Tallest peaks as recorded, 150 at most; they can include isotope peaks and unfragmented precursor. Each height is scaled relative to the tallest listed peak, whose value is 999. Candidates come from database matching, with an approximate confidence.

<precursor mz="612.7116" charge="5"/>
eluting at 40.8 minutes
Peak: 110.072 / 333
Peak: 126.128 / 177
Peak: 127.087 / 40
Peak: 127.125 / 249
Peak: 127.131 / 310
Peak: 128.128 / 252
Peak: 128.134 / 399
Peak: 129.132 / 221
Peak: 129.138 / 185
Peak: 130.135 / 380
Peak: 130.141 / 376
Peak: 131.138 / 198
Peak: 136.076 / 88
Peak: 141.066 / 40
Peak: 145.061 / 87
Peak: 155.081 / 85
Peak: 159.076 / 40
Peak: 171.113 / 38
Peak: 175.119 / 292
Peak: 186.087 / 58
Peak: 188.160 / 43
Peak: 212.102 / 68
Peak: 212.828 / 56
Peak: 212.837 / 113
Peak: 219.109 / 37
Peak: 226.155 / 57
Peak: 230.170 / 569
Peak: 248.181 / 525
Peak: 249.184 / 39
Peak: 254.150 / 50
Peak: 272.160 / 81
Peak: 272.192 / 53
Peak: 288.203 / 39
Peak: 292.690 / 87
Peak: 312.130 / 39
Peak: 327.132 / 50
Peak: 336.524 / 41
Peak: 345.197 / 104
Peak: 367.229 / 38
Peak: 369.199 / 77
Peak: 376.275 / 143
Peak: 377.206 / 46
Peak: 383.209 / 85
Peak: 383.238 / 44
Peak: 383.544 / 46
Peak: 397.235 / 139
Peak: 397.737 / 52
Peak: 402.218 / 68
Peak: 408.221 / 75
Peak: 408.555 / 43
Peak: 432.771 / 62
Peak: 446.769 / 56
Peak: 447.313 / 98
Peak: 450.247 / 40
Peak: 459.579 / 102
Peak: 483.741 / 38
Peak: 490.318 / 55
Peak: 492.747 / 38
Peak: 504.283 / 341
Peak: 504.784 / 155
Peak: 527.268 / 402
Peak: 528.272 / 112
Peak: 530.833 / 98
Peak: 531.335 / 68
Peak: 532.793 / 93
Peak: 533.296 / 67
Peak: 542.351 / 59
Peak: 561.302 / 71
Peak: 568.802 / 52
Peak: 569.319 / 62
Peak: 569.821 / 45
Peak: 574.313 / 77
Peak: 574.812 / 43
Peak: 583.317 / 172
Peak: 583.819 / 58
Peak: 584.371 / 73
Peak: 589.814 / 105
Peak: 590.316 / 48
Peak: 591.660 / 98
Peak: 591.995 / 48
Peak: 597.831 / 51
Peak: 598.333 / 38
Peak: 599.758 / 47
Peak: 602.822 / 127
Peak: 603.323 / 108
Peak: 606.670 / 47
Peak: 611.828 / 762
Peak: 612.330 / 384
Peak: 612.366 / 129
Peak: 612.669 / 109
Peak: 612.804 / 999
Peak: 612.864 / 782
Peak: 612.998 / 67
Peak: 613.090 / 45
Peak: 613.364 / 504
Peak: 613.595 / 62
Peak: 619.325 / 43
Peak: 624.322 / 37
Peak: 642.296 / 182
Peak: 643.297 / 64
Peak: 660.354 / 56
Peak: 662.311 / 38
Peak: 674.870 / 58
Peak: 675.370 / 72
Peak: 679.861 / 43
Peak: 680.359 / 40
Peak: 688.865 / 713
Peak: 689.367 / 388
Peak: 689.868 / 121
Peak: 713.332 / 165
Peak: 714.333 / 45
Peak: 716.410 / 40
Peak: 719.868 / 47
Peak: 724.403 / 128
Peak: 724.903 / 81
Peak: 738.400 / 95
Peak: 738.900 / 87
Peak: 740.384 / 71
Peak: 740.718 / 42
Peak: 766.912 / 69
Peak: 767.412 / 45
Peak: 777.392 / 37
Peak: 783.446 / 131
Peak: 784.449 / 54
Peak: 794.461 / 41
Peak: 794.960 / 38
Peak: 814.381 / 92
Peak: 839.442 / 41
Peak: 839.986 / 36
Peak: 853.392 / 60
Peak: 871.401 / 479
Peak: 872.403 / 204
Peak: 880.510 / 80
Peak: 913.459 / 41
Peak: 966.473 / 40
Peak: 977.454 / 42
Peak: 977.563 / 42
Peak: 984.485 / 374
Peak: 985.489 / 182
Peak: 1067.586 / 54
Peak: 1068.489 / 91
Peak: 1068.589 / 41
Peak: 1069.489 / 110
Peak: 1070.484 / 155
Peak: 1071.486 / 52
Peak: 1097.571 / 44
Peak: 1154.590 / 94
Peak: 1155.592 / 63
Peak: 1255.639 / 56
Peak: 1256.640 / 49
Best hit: [TMT6plex]-GRGVGHVDGTGPGVGSGQTGILGTADGTGHR
Estimated probability: 0.99
Lower-ranked matches: none
Modifications: a TMT 6/10/11-plex tag on the N-terminus | Elemental formula: C123[13C]4H208N43[15N]O44 | Calculated mass: 3058.5496 Da | Intensity explained: 56% | Bonds covered: 21 of 30 | Order not shown by the fragments: G1-H6, S16-Q18, G27-T28, G29-H30
Peaks accounted for: 110.072 = H immonium; 126.128 = reporter ion; 127.087 = int GP-CO; 127.125 = reporter ion; 127.131 = reporter ion; 128.128 = reporter ion; 128.134 = reporter ion; 129.132 = reporter ion; 129.138 = reporter ion; 130.135 = reporter ion; 130.141 = reporter ion; 131.138 = reporter ion; 141.066 = int GT-H2O; 145.061 = int GS; 155.081 = int GP; 159.076 = int GT; 171.113 = int GI; 175.119 = y1; 186.087 = int GQ; 212.102 = int GPG; 230.170 = intact tag; 254.150 = int PGV; 272.160 = int TGI; 336.524 = b8+++; 369.199 = y3; 397.235 = b6++; 397.737 = b6++ isotope; 408.221 = b11+++; 408.555 = b11+++ isotope; 446.769 = b7++; 459.579 = b13+++; 483.741 = y10-H2O++; 492.747 = y10++; 504.283 = b8++; 504.784 = b8++ isotope; 527.268 = y5; 528.272 = y5 isotope; 532.793 = b9++; 533.296 = b9++ isotope; 574.313 = b10-H2O++; 574.812 = b10-H2O++ isotope; 583.317 = b10++; 583.819 = b10++ isotope; 602.822 = b11-H2O++; 603.323 = b11-H2O++ isotope; 642.296 = y6; 643.297 = y6 isotope; 660.354 = b12++; 679.861 = b13-H2O++; 680.359 = b13-H2O++ isotope; 688.865 = b13++; 689.367 = b13++ isotope; 689.868 = b13++ 2nd isotope; 713.332 = y7; 714.333 = y7 isotope; 738.400 = b14++; 738.900 = b14++ isotope; 766.912 = b15++; 767.412 = b15++ isotope; 814.381 = y8; 853.392 = y9-H2O; 871.401 = y9; 872.403 = y9 isotope; 966.473 = y10-H2O; 984.485 = y10; 985.489 = y10 isotope; 1097.571 = y11; 1154.590 = y12; 1155.592 = y12 isotope; 1255.639 = y13; 1256.640 = y13 isotope

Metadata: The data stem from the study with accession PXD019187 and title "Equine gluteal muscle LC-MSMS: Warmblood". The analysed material came from Equus caballus. Recorded for this sample: strain: Warmblood; material: gluteus medius muscle; mixed groups: myofibrillar myopathy and control horses in one TMT10 set; extract: RIPA buffer protein extract, tryptic peptides. Protein digestion was performed with trypsin. The measurements were made on Q Exactive HF.